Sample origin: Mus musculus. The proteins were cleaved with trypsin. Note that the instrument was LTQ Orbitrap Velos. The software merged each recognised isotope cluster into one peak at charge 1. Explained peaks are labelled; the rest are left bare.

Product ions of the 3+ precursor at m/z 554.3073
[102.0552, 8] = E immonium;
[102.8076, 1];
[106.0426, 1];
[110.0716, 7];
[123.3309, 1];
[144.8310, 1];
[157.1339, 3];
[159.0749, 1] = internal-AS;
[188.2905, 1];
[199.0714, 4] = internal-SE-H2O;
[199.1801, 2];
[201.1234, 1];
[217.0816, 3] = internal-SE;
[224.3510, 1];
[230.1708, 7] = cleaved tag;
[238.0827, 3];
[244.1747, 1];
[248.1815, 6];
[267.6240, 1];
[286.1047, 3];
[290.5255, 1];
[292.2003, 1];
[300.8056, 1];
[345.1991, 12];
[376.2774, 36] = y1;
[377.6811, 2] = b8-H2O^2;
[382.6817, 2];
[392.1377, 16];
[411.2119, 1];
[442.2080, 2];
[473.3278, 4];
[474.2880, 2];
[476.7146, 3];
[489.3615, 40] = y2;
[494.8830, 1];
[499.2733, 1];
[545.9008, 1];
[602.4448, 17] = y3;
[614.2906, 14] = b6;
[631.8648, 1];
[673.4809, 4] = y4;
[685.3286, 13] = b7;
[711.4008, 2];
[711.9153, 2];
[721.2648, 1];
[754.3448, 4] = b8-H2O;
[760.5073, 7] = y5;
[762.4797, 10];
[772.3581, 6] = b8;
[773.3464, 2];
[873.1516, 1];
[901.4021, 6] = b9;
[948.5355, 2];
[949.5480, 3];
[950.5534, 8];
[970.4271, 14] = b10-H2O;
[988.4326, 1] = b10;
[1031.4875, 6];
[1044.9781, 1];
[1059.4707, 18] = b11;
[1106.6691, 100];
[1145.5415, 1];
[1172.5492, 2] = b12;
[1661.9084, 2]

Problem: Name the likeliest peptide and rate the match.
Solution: RDVAGDASESALLK[TMT6plex], probability 99%

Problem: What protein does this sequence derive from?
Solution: Sodium/potassium-transporting ATPase subunit alpha-3 (Atp1a3, Q6PIC6), residues 435 to 448.